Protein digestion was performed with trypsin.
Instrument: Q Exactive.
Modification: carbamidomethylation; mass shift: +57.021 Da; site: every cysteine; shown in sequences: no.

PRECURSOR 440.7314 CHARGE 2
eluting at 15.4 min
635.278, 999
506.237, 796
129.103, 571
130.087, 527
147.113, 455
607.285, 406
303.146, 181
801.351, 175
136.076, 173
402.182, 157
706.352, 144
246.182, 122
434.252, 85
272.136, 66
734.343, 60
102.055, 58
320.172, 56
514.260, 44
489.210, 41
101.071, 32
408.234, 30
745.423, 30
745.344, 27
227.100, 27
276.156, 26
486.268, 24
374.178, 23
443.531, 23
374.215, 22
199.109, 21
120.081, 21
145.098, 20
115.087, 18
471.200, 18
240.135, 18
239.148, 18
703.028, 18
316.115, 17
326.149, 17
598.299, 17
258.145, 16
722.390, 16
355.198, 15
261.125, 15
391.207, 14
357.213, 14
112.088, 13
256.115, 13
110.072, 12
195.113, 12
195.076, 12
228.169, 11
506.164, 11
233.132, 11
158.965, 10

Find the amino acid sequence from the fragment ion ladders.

The neutral mass is 879.448 Da for the 2+ precursor at m/z 440.7314.

b ladder as read from the N-terminus, with a proton (1.007) as the base:
b2 320.172: +319.165 = perhaps R + Y (order unknown)
b3 391.207: +71.035 = A
b4 506.237: +115.030 = D
b5 635.278: +129.041 = E
b6 734.343: +99.065 = V
The gap from the last b ion to the whole peptide (MH+, less water) is 128.10, which corresponds to K

Sequence with mass gaps: {319.165}ADEVK.

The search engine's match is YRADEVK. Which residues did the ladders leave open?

- YR: calculated 319.164, observed 319.165
The peptide's calculated mass is 879.445 Da.

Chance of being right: 0.99
Explained peaks:
- 147.113: y(1)+ +K
- 246.182: y(2)+ +V
- 320.172: b(2)+ +YR
- 391.207: b(3)+ +A
- 506.237: b(4)+ +D
- 635.278: b(5)+ +E
- 734.343: b(6)+ +V
- 129.103: y(1)-H2O+
- 130.087: y(1)-NH3+
- 228.169: y(2)-H2O+
- 357.213: y(3)-H2O+
- 303.146: b(2)-NH3+
- 374.178: b(3)-NH3+
- 489.210: b(4)-NH3+
- 607.285: a(5)+
- 706.352: a(6)+
- 316.115: int. ADE
- 102.055: immonium E
- 112.088: immonium R-NH3
- 136.076: immonium Y